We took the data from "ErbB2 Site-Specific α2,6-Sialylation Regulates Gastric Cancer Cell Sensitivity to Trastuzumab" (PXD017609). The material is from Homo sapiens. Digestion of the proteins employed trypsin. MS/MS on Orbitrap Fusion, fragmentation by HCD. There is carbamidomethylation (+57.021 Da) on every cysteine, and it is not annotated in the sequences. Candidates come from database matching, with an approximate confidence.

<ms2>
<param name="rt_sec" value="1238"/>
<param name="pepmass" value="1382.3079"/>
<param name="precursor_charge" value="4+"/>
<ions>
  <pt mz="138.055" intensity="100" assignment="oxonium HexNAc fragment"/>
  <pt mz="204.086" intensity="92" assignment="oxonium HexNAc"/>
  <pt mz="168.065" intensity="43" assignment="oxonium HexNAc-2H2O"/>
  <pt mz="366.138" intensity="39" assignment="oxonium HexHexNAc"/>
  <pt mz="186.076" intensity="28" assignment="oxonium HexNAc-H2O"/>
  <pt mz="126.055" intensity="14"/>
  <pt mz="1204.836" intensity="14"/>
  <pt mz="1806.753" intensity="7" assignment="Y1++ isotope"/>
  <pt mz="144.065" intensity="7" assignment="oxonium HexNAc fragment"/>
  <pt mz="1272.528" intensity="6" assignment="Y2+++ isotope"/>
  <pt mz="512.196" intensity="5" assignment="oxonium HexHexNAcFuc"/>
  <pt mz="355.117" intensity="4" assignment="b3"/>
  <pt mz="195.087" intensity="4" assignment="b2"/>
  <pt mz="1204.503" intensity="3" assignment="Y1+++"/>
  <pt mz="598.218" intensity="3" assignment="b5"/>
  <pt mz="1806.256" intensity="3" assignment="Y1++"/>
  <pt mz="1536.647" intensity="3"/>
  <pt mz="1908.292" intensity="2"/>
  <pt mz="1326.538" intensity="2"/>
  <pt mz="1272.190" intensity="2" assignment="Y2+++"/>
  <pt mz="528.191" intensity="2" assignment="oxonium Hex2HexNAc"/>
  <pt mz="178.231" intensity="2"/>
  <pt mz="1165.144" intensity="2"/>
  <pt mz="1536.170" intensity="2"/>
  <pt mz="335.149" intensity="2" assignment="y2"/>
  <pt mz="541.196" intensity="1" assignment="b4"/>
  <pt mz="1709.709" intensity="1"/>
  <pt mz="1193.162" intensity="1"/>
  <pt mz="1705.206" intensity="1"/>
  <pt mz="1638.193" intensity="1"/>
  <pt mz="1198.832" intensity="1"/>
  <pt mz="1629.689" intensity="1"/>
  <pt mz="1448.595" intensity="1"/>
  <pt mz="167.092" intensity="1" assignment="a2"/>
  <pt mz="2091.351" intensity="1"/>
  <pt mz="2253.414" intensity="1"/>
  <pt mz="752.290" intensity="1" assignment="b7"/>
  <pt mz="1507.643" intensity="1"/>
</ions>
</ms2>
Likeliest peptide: GHCWGPGPTQCVNCSQFLRGQECVEECR plus an N-glycan near 2118 Da; its composition is open (high)
Neutral mass: 5525.202 Da